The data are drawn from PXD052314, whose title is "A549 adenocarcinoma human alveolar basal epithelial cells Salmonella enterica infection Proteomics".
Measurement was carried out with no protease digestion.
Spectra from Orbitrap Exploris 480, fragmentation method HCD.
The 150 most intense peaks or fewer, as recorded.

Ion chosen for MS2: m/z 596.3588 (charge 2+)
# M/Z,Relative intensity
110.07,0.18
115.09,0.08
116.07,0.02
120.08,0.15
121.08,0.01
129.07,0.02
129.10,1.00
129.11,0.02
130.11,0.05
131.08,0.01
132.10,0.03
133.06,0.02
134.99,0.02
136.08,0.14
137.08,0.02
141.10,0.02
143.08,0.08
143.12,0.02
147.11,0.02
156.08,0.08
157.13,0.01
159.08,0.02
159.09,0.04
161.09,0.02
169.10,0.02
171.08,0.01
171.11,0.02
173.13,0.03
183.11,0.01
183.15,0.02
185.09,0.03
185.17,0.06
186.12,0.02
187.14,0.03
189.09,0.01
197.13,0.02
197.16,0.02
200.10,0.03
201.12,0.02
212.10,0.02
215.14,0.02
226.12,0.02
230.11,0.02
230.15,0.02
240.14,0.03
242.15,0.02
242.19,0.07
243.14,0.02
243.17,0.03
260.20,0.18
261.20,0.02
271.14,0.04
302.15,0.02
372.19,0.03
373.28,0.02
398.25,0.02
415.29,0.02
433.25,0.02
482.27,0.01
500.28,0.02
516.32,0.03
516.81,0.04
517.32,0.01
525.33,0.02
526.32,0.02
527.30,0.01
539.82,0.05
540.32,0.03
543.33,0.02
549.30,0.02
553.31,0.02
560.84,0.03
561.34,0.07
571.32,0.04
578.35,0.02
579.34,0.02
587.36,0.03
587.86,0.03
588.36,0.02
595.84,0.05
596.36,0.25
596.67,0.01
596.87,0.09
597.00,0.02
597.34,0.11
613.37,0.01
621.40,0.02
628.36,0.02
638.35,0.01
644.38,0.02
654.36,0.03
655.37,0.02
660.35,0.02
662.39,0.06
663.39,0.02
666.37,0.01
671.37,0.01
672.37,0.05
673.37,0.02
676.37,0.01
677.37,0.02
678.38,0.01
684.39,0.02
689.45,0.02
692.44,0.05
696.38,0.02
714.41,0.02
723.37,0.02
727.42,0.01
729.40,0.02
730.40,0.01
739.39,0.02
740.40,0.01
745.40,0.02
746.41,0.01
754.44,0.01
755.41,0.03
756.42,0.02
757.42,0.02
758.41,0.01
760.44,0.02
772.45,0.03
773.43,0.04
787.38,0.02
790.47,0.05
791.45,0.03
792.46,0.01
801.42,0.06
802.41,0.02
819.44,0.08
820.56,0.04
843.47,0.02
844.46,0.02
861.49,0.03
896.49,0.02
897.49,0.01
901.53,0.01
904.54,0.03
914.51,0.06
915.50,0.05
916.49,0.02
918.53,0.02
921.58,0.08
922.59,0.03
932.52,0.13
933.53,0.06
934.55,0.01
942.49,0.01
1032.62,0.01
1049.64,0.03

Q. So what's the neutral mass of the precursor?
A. 1190.703 Da, i.e. (m/z − 1.00728) × 2.

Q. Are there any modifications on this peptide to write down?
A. No modifications to list.

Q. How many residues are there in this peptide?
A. Peptide length = 11 residues.

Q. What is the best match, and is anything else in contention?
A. AAQTKATFLKL
Posterior probability: 0.99

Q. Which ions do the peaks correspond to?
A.
m/z 115.09: a2
m/z 120.08: F immonium
m/z 121.08: F immonium+i
m/z 132.10: y1
m/z 143.08: b2
m/z 242.19: y2-H2O
m/z 243.17: y2-NH3
m/z 260.20: y2
m/z 261.20: y2+i
m/z 271.14: b3
m/z 372.19: b4
m/z 373.28: y3
m/z 433.25: internal-ATFL
m/z 482.27: b5-H2O
m/z 500.28: b5
m/z 516.32: y9-H2O²⁺
m/z 516.81: y9-NH3²⁺
m/z 517.32: y9-NH3²⁺+i
m/z 525.33: y9²⁺
m/z 553.31: b6-H2O
m/z 560.84: y10²⁺
m/z 571.32: b6
m/z 587.36: precursor-H2O²⁺
m/z 587.86: precursor-NH3²⁺
m/z 588.36: precursor-NH3²⁺+i
m/z 596.36: precursor²⁺
m/z 596.87: precursor²⁺+i
m/z 621.40: y5
m/z 654.36: b7-H2O
m/z 672.37: b7
m/z 673.37: b7+i
m/z 692.44: y6
m/z 801.42: b8-H2O
m/z 802.41: b8-NH3
m/z 819.44: b8
m/z 904.54: y8-NH3
m/z 914.51: b9-H2O
m/z 921.58: y8
m/z 922.59: y8+i
m/z 932.52: b9
m/z 933.53: b9+i
m/z 1032.62: y9-NH3
m/z 1049.64: y9

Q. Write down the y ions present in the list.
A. y1, y2, y3, y5, y6, y8, y9 and y10.

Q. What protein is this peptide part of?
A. 26S proteasome regulatory subunit 6A (PSMC3, P17980, Homo sapiens), residues 241 to 251.

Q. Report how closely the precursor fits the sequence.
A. That is an error of +0.6 ppm, since the calculated m/z is 596.3584.

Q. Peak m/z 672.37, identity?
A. The ion at m/z 672.37 is b7, corresponding to the first 7 residues (AAQTKAT), charge 1+.